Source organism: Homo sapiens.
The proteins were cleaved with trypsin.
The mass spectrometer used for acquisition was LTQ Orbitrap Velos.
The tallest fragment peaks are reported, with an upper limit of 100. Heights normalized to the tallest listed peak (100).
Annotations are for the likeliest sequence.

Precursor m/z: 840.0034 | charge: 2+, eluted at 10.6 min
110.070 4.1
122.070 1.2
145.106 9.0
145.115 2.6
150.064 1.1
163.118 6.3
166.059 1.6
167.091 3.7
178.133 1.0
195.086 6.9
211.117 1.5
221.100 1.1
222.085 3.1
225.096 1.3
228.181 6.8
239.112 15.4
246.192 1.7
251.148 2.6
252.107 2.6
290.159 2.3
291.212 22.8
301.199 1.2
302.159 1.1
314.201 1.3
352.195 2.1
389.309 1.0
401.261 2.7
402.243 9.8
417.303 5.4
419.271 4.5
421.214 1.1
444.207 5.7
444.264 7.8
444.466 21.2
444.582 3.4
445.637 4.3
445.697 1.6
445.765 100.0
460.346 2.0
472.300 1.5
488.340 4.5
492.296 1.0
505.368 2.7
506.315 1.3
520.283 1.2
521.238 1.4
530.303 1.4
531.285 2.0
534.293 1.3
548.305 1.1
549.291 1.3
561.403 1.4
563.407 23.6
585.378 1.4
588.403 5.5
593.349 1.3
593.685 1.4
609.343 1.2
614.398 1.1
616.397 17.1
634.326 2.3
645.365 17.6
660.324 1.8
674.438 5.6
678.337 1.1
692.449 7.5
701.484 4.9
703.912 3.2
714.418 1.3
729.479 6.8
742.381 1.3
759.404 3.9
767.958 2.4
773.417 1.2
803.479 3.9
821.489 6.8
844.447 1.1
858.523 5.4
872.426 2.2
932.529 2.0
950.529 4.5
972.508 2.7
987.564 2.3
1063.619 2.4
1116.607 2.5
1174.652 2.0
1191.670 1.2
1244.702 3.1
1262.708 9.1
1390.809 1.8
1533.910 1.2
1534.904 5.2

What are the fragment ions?
y_1 (291.212), y_2 (563.407), y_3 (692.449), y_4 (821.489), y_5 (950.529), y_6 (1063.619), y_7 (1191.670), y_8 (1262.708), b_1 (417.303), b_2 (488.340), b_3 (616.397), b_4 (729.479), b_5 (858.523), b_6 (987.564), b_7 (1116.607), y_3-H2O (674.438), y_4-H2O (803.479), y_4-H2O²⁺ (402.243), y_5-H2O (932.529), y_7-NH3 (1174.652), y_8-H2O (1244.702), a_1 (389.309), a_2 (460.346), a_3 (588.403), a_4 (701.484), int(EEK(itraq4)) (531.285), int(EEEK(itraq4)) (660.324)

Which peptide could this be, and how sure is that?
(itraq4)-K(itraq4)AQIEEEK(itraq4)K(itraq4) [fairly confident, 90%]

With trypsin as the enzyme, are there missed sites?
Missed after K1 and K8; count 2.